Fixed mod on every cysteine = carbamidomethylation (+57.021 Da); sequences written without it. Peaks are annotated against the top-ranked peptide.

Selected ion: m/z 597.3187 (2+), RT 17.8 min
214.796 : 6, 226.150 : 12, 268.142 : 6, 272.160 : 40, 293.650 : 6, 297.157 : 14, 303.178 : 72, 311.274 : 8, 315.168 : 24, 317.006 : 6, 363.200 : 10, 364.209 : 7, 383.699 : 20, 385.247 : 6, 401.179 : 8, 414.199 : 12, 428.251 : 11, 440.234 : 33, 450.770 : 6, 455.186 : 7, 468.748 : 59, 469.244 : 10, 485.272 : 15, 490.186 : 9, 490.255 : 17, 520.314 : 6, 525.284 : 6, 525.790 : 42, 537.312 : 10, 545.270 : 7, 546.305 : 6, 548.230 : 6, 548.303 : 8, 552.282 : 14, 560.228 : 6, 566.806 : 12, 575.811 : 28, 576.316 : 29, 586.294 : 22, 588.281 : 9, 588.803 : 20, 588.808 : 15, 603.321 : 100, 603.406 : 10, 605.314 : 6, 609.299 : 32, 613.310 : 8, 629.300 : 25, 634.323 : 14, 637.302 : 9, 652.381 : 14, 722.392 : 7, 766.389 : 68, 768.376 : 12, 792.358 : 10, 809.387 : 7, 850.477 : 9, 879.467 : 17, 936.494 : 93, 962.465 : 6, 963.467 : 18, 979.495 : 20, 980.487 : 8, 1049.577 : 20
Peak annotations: none made
Putative peptide: unassigned
Neutral mass: 1192.623 Da

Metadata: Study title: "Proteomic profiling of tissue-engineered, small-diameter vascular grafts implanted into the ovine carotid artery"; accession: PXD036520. Organism(s): Ovis aries. Protease for the digest: trypsin. Which instrument? timsTOF Pro.